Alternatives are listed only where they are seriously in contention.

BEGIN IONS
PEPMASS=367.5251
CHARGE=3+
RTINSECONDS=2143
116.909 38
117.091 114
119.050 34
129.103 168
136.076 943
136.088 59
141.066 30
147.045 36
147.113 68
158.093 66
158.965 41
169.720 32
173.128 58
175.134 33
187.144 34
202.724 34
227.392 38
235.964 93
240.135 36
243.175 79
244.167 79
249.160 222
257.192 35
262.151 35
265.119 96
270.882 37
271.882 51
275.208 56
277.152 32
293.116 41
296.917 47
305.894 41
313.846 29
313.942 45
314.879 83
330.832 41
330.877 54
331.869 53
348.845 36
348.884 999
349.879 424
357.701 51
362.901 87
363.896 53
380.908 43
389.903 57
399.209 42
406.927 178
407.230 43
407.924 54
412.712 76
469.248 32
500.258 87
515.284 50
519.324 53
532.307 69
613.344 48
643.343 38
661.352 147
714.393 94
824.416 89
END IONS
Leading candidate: YLYEQEKK - very strong
Precursor error: -1.4 ppm
Bonds covered: 6 of 7
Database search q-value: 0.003
Protein match: Uncharacterized protein (SPD_1928, A0A0H2ZMP5)
Protein positions: 86-93
Measured neutral mass: 1099.553 Da
Order taken from the database: Q5-E6
Assignments: [(147.113, "y1"), (275.208, "y2"), (532.307, "y4"), (661.352, "y5"), (824.416, "y6"), (412.712, "y6^2"), (469.248, "y7^2"), (277.152, "b2"), (129.103, "y1-H2O"), (515.284, "y4-NH3"), (643.343, "y5-H2O"), (249.160, "a2"), (136.076, "Imm-Y")]
Likely co-fragmented peptide: NATVTLTHSR/3 at m/z 367.20, with y2 262.151, y3 399.209, y4 500.258, y5 613.344, y6 714.393

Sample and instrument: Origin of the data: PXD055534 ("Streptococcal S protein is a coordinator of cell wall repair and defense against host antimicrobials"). The sample is from Streptococcus pneumoniae D39. Sample details: strain: D39; material: cell lysate; medium: C+Y medium; time: exponential phase (OD600 0.2); extract: GFP-Trap pull-down. Enzyme used for proteolysis: trypsin. These spectra were measured on Orbitrap Exploris 480.